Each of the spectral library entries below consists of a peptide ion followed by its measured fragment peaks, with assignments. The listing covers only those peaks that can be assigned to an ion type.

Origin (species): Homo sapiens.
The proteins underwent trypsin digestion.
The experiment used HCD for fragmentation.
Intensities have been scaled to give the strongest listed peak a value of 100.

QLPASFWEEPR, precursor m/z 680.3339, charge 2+
169.097	4	int(PA)
214.155	33	a_2
224.138	9	b_2-18
242.148	11	b_2
272.170	18	y_2
559.761	19	y_9^2+
716.327	10	y_5
863.406	7	y_6
950.434	11	y_7
1118.524	100	y_9
How sure: almost certain, 98%

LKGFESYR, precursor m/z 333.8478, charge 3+
102.055	25	imm(E)
112.087	1	imm(R-17)
120.081	66	imm(F)
136.076	30	imm(Y)
158.092	11	y_1-17
169.594	1	y_2^2+
175.119	57	y_1
177.102	25	int(GF-28)
186.125	5	int(KG)
205.097	8	int(GF)
213.111	6	y_3^2+
223.107	19	int(SY-28)
242.186	6	b_2
251.103	6	int(SY)
277.118	2	int(FE)
281.198	2	b_3-18
299.208	3	b_3
321.156	9	y_2-17
338.182	52	y_2
407.204	2	y_3-18
408.185	2	y_3-17
418.282	8	a_4
425.214	100	y_3
434.719	18	y_7-18^2+
443.724	16	y_7^2+
446.275	2	b_4
462.234	10	int(KGFE)
536.247	33	y_4-18
554.258	14	y_4
701.325	5	y_5
740.337	24	y_6-18
758.345	27	y_6
How sure: almost certain, 99%